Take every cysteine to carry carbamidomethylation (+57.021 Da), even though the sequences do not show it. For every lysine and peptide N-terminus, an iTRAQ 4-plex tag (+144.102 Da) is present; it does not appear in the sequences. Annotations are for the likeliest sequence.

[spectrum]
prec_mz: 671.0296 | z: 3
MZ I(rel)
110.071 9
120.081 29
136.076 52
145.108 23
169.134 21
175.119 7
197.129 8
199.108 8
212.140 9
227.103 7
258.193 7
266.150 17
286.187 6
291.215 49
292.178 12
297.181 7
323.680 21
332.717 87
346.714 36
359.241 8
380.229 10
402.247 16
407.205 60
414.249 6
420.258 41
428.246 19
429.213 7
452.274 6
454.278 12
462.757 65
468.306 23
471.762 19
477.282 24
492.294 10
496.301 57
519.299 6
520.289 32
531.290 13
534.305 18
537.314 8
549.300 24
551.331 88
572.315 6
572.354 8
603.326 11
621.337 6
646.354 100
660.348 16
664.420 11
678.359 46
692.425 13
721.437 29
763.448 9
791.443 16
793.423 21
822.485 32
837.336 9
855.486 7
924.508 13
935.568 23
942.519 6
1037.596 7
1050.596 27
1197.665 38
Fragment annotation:
646.354  y4
462.757  b7-H2O++
496.301  b3
136.076  imm Y
291.215  y1
420.258  y2
346.714  b5++
120.081  imm F
549.300  y3
145.108  tag ion
468.306  a3
323.680  y4++
169.134  int(PV-CO)
793.423  y5
471.762  b7++
428.246  b6++
266.150  y3-H2O++
402.247  y2-H2O
924.508  b7-H2O
531.290  y3-H2O
692.425  b5
110.071  imm H
199.108  int(PE-CO)
359.241  b2
197.129  int(PV)
227.103  int(PE)
855.486  b6
297.181  b4++
1037.596  b8-H2O
258.193  b1
519.299  b8-H2O++
942.519  b7
Shortlist:
  ITHPVYSLYFPEEK [99%]
Theoretical neutral mass: 2010.0706 Da | Explained intensity: 52% | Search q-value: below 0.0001 | Precursor neutral mass: 2010.067 Da

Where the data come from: Organism(s): Mus musculus. Conditions of this sample: material: sperm; itraq mix: Cmtm4 knockout and wild type. Digestion enzyme: trypsin. Instrument | Q Exactive.